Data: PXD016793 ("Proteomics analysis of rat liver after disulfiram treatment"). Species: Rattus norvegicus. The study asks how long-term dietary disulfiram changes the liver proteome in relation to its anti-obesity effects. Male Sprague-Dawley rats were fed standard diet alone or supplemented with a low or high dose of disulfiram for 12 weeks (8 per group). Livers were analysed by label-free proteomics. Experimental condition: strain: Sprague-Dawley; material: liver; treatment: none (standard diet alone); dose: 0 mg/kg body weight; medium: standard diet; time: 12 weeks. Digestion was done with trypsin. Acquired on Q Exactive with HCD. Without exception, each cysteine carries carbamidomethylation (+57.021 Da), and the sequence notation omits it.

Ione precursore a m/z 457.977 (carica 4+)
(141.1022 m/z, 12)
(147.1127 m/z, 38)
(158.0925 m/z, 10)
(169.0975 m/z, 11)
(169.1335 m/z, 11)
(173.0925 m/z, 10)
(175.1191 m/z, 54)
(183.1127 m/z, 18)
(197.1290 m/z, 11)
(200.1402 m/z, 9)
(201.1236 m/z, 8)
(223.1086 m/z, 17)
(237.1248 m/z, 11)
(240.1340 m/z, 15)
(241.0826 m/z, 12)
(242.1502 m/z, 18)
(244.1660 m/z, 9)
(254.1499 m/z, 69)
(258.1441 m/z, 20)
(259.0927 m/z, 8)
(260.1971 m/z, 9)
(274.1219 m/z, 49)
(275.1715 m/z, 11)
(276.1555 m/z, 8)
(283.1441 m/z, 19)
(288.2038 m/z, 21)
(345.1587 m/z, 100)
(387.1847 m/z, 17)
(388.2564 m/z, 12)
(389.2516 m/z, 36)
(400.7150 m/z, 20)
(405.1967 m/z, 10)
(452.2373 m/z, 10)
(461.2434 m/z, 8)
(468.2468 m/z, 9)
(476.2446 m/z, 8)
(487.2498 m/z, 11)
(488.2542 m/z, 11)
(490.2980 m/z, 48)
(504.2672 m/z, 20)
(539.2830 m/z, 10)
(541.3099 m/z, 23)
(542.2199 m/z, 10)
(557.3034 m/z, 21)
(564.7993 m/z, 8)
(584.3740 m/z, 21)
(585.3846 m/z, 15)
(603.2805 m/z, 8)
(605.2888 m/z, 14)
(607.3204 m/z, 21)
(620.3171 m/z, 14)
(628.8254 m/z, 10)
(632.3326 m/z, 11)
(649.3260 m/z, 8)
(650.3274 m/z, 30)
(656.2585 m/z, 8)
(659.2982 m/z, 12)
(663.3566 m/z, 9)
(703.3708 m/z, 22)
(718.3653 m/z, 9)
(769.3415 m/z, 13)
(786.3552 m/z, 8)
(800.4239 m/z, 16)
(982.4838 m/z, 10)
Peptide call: EKLHAVNEEECTTLR
ID confidence: 99%
Modifications: only the fixed ones; Molecular formula: C75H125N23O28S; Matched intensity: 22%; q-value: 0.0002; Precursor neutral mass: 1827.879 Da; Order taken from the database: E1-K2, L3-E8
Peak labels:
  175.12 y1
  490.30 y4
  389.25 y3
  650.33 y5
  288.20 y2
  258.14 b2
  240.13 b2-H2O
  452.24 b8-H2O++
  158.09 y1-NH3
  461.24 b8++